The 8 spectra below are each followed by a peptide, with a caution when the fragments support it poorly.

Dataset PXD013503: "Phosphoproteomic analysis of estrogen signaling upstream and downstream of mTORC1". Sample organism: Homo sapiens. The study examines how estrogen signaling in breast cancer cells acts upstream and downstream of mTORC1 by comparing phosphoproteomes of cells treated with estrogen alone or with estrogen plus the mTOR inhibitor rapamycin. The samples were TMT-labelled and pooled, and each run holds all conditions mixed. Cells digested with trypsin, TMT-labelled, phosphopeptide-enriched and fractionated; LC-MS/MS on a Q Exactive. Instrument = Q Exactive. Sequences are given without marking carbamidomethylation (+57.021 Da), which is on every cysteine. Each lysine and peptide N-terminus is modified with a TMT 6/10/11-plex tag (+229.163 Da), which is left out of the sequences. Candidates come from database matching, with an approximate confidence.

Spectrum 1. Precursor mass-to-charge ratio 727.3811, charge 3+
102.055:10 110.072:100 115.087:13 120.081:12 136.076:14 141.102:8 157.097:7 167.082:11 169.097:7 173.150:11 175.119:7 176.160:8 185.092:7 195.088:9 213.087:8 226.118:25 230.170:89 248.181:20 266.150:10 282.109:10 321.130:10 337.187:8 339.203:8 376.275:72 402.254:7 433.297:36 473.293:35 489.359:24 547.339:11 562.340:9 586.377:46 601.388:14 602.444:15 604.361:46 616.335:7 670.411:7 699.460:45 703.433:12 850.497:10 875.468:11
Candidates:
#1 TAAILHGGS[+79.9663]PDFVGNGK isolated at M+1 - 0.99
Monoisotopic mass: 2178.1240 Da
Fragment ions: {"imm H": 110.072, "imm F": 120.081, "internal VG": 157.097, "internal PD-CO": 185.092, "internal HG": 195.088, "internal PD": 213.087, "tag ion": 230.170, "y1": 376.275, "b2": 402.254, "y2": 433.297, "b3": 473.293, "y3": 547.339, "b4": 586.377, "y4": 604.361, "b11-H3PO4++": 616.335, "b5": 699.460, "y5": 703.433, "y6": 850.497}

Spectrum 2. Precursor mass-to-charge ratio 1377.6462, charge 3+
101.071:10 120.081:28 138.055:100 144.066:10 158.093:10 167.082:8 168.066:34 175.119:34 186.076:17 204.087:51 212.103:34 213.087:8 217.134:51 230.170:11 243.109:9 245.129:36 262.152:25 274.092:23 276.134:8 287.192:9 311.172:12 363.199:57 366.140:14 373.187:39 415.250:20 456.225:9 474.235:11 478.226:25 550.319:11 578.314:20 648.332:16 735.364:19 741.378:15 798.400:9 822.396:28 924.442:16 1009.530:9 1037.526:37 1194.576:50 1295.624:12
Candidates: no peptide assigned

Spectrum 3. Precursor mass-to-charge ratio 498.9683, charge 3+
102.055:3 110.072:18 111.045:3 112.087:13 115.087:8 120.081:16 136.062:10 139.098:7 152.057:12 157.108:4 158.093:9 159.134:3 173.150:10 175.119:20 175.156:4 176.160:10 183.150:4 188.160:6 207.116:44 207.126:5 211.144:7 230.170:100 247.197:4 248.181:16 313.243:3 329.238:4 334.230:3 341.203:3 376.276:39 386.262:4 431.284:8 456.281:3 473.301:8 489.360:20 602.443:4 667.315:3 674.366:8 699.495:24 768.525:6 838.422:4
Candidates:
#1 SRRS[+79.9663]PLLK - 0.98
Monoisotopic mass: 1493.8849 Da
Precursor mass error: -1.2 ppm
Fragment ions: {"imm R-NH3": 112.087, "tag ion": 230.170, "y1": 376.276, "b2-NH3": 456.281, "b2": 473.301, "y2": 489.360, "y3": 602.443, "y4": 699.495, "y5-H3PO4": 768.525}

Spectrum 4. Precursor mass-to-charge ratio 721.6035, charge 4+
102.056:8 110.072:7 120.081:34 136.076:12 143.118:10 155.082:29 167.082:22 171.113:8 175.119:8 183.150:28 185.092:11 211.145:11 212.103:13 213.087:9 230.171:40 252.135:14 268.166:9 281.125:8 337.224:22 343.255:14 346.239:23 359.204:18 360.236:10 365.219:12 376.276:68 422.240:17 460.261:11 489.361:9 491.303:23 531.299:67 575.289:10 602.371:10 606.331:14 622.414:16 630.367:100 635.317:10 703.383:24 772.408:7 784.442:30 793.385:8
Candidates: not identified

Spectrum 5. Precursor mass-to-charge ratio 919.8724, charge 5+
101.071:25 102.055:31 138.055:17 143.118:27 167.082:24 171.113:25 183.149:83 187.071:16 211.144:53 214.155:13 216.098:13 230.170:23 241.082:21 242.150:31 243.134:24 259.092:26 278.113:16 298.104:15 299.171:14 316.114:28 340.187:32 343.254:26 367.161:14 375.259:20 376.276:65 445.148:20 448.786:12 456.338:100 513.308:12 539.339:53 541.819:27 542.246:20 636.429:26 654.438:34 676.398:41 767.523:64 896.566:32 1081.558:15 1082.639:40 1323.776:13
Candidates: no reliable match

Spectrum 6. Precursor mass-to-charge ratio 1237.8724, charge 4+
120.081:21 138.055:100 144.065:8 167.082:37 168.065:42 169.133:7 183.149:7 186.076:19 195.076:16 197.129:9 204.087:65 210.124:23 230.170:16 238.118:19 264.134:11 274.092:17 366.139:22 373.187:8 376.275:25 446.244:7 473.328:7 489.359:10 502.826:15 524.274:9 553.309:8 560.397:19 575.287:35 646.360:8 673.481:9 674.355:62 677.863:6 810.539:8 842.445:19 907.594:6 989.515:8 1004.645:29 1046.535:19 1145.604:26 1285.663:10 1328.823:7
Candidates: unassigned

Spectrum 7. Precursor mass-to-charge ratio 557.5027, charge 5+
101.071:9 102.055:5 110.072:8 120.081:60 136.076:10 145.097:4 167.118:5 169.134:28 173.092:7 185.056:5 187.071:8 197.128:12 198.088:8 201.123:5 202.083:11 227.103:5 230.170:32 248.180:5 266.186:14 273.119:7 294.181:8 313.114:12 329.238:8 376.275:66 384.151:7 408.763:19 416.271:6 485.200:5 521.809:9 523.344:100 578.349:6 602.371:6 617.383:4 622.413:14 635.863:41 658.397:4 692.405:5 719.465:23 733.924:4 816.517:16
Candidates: unknown

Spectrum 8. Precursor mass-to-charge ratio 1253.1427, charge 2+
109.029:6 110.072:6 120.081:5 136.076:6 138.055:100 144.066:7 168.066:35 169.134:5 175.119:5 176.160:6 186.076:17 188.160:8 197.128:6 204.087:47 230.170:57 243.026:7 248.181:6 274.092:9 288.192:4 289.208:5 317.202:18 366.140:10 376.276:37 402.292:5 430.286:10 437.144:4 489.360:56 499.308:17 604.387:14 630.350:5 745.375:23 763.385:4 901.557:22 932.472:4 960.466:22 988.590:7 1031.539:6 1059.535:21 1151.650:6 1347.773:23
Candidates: unassigned